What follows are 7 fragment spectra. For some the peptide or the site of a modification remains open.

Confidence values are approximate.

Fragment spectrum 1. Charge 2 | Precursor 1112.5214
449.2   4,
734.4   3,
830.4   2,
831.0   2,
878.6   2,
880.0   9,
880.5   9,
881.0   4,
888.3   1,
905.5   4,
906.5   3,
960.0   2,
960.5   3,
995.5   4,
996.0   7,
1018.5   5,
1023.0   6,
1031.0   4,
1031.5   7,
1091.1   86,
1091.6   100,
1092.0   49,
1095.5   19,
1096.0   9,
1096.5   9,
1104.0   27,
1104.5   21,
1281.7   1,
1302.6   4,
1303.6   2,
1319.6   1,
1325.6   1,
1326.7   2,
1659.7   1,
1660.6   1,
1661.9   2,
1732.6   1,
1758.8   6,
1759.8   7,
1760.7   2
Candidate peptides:
1. [Carbamyl]-HGLDNYRGYSLGNWVC[Carbamidomethyl]AAK | 35%
Measured neutral mass: 2223.028 Da
Matched peaks: 449.2 is y4, 734.4 is y6, 905.5 is y8, 1018.5 is y9, 880.0 is y15(2+), 1319.6 is b11, 830.4 is y7-H2O, 1302.6 is b11-NH3, 1659.7 is b14-NH3, 1091.6 is a9, 906.5 is y8 M+1, 1303.6 is b11-NH3 M+1, 1660.6 is b14-NH3 M+1

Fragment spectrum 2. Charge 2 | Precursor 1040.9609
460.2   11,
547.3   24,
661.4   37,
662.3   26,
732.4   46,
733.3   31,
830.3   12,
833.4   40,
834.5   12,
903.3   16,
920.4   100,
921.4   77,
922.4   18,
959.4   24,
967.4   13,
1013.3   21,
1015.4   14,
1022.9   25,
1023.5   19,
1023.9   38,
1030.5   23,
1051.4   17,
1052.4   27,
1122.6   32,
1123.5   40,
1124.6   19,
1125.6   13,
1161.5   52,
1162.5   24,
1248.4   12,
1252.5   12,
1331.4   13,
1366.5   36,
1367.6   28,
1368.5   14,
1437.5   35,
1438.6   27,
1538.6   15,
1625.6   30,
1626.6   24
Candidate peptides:
1. ANAAQSTADQ[Deamidated]AMSTANSANQK | 98%
Theoretical neutral mass: 2079.9127 Da; Source protein: Lipoprotein (BAE27_07900, A0A1E7YZ59); Position in protein: 63-83; Taxon: Acidithiobacillus caldus; Measured neutral mass: 2079.907 Da
Matched peaks: 460.2 is y4, 547.3 is y5, 661.4 is y6, 732.4 is y7, 833.4 is y8, 920.4 is y9, 1051.4 is y10, 1122.6 is y11, 1366.5 is y13, 1437.5 is y14, 1538.6 is y15, 1625.6 is y16, 830.3 is b9, 959.4 is b10, 1030.5 is b11, 1161.5 is b12, 1248.4 is b13, 903.3 is y9-NH3, 834.5 is y8 M+1, 1162.5 is b12 M+1, 1367.6 is y13 M+1, 1438.6 is y14 M+1, 1626.6 is y16 M+1

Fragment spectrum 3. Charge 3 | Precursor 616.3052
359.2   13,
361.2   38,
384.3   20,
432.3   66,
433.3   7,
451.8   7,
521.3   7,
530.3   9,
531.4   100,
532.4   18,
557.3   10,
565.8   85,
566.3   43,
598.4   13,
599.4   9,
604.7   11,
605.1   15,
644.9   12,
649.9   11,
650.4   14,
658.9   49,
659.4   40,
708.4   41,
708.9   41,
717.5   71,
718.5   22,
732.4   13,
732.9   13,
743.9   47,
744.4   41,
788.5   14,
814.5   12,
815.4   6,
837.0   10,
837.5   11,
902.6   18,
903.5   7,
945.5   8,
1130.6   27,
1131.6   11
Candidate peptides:
1. [Carbamyl]-KIVSDGNGMNAWVAWR | 70%
2. K[Carbamyl]IVSDGNGMNAWVAWR | 10%
The doubt is over which residue is modified.
Measured neutral mass: 1845.894 Da
Matched peaks (first sequence): 361.2 is y2, 432.3 is y3, 531.4 is y4, 717.5 is y5, 359.2 is y5(2+), 788.5 is y6, 902.6 is y7, 451.8 is y7(2+), 732.4 is y13(2+), 384.3 is b3, 814.5 is b8, 945.5 is b9, 530.3 is b10(2+), 1130.6 is b11, 565.8 is b11(2+), 658.9 is b12(2+), 708.4 is b13(2+), 743.9 is b14(2+), 837.0 is b15(2+), 521.3 is b10-H2O(2+), 649.9 is b12-H2O(2+), 433.3 is y3 M+1, 532.4 is y4 M+1, 718.5 is y5 M+1, 815.4 is b8 M+1, 903.5 is y7 M+1, 1131.6 is b11 M+1

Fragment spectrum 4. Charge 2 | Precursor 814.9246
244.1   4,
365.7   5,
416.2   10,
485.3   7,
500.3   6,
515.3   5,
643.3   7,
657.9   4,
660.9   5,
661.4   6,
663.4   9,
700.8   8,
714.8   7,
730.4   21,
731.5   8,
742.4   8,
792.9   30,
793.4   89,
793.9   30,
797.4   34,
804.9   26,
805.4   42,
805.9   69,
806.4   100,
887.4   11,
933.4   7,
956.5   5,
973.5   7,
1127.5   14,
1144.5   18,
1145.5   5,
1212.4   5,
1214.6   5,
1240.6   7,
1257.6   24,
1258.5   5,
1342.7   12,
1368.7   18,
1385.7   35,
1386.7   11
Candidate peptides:
1. [Carbamyl]-ERGEQLMQELKPK | 50%
Measured neutral mass: 1627.835 Da
Matched peaks: 244.1 is y2, 485.3 is y4, 742.4 is y6, 515.3 is b4, 643.3 is b5, 887.4 is b7, 1144.5 is b9, 1257.6 is b10, 1385.7 is b11, 1127.5 is b9-NH3, 1240.6 is b10-NH3, 1368.7 is b11-NH3, 805.9 is precursor-H2O(2+), 1145.5 is b9 M+1, 1258.5 is b10 M+1, 1386.7 is b11 M+1

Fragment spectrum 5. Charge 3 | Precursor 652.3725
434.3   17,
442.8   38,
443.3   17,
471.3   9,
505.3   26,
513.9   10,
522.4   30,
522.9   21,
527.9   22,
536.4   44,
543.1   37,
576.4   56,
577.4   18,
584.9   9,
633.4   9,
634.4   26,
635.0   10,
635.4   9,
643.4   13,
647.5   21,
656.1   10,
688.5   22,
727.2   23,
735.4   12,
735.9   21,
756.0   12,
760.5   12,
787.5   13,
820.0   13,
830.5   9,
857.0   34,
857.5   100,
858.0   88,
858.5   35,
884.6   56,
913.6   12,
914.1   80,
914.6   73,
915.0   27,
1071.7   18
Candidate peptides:
1. KISNIRDMLPVLEQ[Deamidated]VAK | 80%
Measured neutral mass: 1954.096 Da
Matched peaks: 688.5 is y6, 787.5 is y7, 884.6 is y8, 442.8 is y8(2+), 505.3 is y13(3+), 543.1 is y14(3+), 857.5 is y15(2+), 914.1 is y16(2+), 443.3 is b4, 1071.7 is b9, 536.4 is b9(2+), 584.9 is b10(2+), 634.4 is b11(2+), 820.0 is b14(2+)

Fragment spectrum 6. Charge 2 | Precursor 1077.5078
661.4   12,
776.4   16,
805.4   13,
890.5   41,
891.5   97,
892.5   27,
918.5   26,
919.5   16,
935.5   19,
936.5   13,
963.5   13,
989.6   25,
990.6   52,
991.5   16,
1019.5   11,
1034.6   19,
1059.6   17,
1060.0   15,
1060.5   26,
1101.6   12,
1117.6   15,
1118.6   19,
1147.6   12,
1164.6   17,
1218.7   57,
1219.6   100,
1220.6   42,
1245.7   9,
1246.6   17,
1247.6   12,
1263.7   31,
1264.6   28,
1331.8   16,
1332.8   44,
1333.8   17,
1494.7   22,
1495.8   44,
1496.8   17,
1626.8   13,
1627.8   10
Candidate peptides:
1. VENGQMYITQVN[Deamidated]DQGETVK | 80%
2. VENGQMYITQ[Deamidated]VNDQGETVK | 5%
The doubt is over which residue is modified.
Source protein: Sulfide-quinone reductase (BAE27_14210, A0A1E7YUC4); Position in protein: 231-249; Taxon: Acidithiobacillus caldus; Measured neutral mass: 2153.001 Da
Matched peaks (first sequence): 661.4 is y6, 776.4 is y7, 891.5 is y8, 990.6 is y9, 1118.6 is y10, 1219.6 is y11, 1332.8 is y12, 1495.8 is y13, 1626.8 is y14, 963.5 is y17(2+), 935.5 is b8, 1164.6 is b10, 1263.7 is b11, 1101.6 is y10-NH3, 805.4 is b7-NH3, 918.5 is b8-NH3, 1019.5 is b9-NH3, 1147.6 is b10-NH3, 1245.7 is b11-H2O, 1246.6 is b11-NH3, 892.5 is y8 M+1, 919.5 is b8-NH3 M+1, 936.5 is b8 M+1, 991.5 is y9 M+1, 1220.6 is y11 M+1, 1247.6 is b11-NH3 M+1, 1264.6 is b11 M+1, 1333.8 is y12 M+1, 1496.8 is y13 M+1, 1627.8 is y14 M+1

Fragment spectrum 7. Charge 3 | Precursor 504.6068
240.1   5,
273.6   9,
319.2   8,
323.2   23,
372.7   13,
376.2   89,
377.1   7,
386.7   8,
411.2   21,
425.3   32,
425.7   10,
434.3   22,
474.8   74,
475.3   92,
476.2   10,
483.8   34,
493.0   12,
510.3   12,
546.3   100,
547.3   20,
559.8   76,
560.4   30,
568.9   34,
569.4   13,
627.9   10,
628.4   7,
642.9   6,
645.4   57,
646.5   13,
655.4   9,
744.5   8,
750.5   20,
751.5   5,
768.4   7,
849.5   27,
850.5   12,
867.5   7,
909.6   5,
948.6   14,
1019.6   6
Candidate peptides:
1. EKPVQGEVVAVGN[Deamidated]GK | 95%
Theoretical neutral mass: 1510.7991 Da; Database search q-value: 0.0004; Source protein: Co-chaperonin GroES (groES, A0A1E7YR33); Position in protein: 33-47; Taxon: Acidithiobacillus caldus; Measured neutral mass: 1510.799 Da
Matched peaks: 319.2 is y3, 376.2 is y4, 475.3 is y5, 546.3 is y6, 273.6 is y6(2+), 645.4 is y7, 323.2 is y7(2+), 744.5 is y8, 372.7 is y8(2+), 627.9 is y13(2+), 768.4 is b7, 867.5 is b8, 434.3 is b8(2+), 483.8 is b9(2+), 568.9 is b11(2+), 240.1 is b2-H2O, 750.5 is b7-H2O, 849.5 is b8-H2O, 425.3 is b8-H2O(2+), 948.6 is b9-H2O, 474.8 is b9-H2O(2+), 1019.6 is b10-H2O, 510.3 is b10-H2O(2+), 559.8 is b11-H2O(2+), 377.1 is y4 M+1, 476.2 is y5 M+1, 547.3 is y6 M+1, 646.5 is y7 M+1, 751.5 is b7-H2O M+1, 850.5 is b8-H2O M+1

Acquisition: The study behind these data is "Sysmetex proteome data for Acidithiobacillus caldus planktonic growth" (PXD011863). Sample source (organism): Acidithiobacillus caldus. Protease for the digest: trypsin. Which instrument? LTQ Orbitrap Elite. Fragment masses are of low resolution, good to about 0.5 m/z.